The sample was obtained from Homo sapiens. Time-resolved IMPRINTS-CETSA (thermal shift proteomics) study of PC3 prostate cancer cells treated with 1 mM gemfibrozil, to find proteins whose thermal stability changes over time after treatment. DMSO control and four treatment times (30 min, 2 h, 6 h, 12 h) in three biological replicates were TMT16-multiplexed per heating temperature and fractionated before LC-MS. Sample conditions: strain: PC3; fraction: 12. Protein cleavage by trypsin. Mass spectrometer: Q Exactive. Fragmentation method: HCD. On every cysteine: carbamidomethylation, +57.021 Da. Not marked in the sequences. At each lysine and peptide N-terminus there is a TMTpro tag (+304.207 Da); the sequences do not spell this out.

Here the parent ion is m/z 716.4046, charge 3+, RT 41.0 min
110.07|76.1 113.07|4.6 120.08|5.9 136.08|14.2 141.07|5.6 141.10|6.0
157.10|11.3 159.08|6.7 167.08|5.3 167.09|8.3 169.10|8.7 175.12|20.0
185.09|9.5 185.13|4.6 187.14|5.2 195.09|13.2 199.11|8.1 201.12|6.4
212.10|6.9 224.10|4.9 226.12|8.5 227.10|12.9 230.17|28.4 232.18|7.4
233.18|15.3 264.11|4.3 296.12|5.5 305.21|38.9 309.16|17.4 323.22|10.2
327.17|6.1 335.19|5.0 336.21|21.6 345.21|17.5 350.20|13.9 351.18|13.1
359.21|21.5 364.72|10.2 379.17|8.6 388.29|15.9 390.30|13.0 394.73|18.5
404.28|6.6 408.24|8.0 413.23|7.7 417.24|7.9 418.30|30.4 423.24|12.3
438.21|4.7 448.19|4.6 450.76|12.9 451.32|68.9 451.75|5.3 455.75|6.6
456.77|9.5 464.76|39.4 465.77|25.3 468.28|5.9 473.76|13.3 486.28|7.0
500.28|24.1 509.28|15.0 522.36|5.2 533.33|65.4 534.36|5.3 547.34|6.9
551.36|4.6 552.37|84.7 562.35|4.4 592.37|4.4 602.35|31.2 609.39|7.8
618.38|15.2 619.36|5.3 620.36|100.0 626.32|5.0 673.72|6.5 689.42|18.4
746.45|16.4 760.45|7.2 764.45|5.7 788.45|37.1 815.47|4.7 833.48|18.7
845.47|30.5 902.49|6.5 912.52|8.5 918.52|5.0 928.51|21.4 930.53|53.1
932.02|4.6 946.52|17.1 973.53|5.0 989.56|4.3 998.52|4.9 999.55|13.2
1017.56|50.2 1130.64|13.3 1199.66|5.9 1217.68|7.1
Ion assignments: y1 +K (451.32), y2 +T (552.37), y3 +H (689.42), y3++ (345.21), y4 +G (746.45), y5 +S (833.48), y5++ (417.24), y6 +P (930.53), y6++ (465.77), y7++ +S (509.28), b1 +L (418.30), b2 +D (533.33), b3 +S (620.36), b5 +PA (788.45), b6 +G (845.47), b7 +T (946.52), b8 +A (1017.56), b9 +L (1130.64), b10 +S (1217.68), y2-H2O (534.36), y3-H2O++ (336.21), y4-H2O++ (364.72), y5-H2O (815.47), y5-H2O++ (408.24), y6-H2O (912.52), y6-H2O++ (456.77), y7-H2O++ (500.28), b3-H2O (602.35), b7-H2O (928.51), b8-H2O (999.55), b10-H2O (1199.66), a1 (390.30), a3 (592.37), a5 (760.45), a7 (918.52), a8 (989.56), internal-GT-H2O (141.07), internal-PA-CO (141.10), internal-SP-CO (157.10), internal-GT (159.08), internal-SP-H2O (167.08), internal-GH-CO (167.09), internal-PA (169.10), internal-SP (185.09), internal-AL (185.13), internal-GH (195.09), internal-LS (201.12), internal-PAG (226.12), internal-PAGT (327.17), internal-PSGH (379.17), immonium H (110.07), intact tag (305.21)
First choice: LDSPAGTALSPSGHTK
Match confidence: firm, 99%
Other candidates: none
Molecular formula: C81[13C]14H157N21[15N]4O30
Protein: Pyrroline-5-carboxylate reductase 1, mitochondrial (PYCR1, P32322)
Species: Homo sapiens
Observed mass: 2146.192 Da
Residues the ladder does not order: P4-A5